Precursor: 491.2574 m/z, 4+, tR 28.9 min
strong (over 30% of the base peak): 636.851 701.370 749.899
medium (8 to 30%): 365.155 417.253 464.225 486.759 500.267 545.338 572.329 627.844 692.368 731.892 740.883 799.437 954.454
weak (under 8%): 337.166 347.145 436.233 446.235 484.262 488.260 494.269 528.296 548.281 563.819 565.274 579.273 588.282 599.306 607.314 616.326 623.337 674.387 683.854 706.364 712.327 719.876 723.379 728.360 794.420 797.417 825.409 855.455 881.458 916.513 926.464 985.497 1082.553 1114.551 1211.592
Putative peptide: [Formyl]-HAQVPEEARELEKELR
Reliability: probable, 85%
Modified residues: formylation on the N-terminus | Precursor error: +2.0 ppm | Share of listed intensity explained: 81% | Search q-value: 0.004 | From protein: Chaperone protein ClpC1, chloroplastic (CLPC1, Q9FI56) | Position in protein: 500-515 | Organism: Arabidopsis thaliana | Precursor neutral mass: 1961.000 Da | Order not shown by the fragments: H1-Q3, A8-R9, E14-R16
Assignments: 337.166 a3+, 347.145 b3-H2O+, 365.155 b3+, 417.253 y3+, 436.233 a4+, 464.225 b4+, 486.759 precursor-H2O++++, 500.267 y12+++, 528.296 y8-NH3++, 545.338 y4+, 563.819 y9-NH3++, 572.329 y9++, 579.273 b10-H2O++, 588.282 b10++, 627.844 y10-H2O++, 636.851 y10++, 674.387 y5+, 692.368 y11-H2O++, 701.370 y11++, 712.327 int PEEARE, 740.883 y12-H2O++, 749.899 y12++, 799.437 y13++, 916.513 y7+

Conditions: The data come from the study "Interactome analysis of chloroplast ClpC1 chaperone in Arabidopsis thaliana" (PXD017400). The sample was obtained from Arabidopsis thaliana. Strep-Tactin XT affinity purification, SDS-PAGE, 6 gel slices per lane, in-gel trypsin digestion, nanoLC C18 100 min gradient, Q Exactive data-dependent MS/MS. Sample conditions: material: rosette leaf, StrepTactin affinity eluate. Peptides were produced with trypsin as the protease. Mass spectrometer: Q Exactive.